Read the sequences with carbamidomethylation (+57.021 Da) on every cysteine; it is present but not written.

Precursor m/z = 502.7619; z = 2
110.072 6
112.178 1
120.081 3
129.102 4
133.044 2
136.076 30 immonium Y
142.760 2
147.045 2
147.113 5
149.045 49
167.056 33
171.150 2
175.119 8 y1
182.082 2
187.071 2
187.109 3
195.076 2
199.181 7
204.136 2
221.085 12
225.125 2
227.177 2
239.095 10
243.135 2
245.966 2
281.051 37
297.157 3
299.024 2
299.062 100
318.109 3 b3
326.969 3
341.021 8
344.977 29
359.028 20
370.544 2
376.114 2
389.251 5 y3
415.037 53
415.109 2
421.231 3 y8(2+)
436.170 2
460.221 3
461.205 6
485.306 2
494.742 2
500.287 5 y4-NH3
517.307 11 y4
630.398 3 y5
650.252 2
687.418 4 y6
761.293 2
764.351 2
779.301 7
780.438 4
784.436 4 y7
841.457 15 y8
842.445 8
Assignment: YGD[-18.0106]GIQLTR
How sure: favoured
Precursor neutral mass: 1003.509 Da

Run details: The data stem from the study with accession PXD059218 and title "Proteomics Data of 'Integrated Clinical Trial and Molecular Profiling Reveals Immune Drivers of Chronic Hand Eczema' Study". The biological source of the sample is Homo sapiens. Conditions of this sample: material: skin. Enzyme used for proteolysis: trypsin. Instrument: Orbitrap Exploris 480; fragmentation: HCD.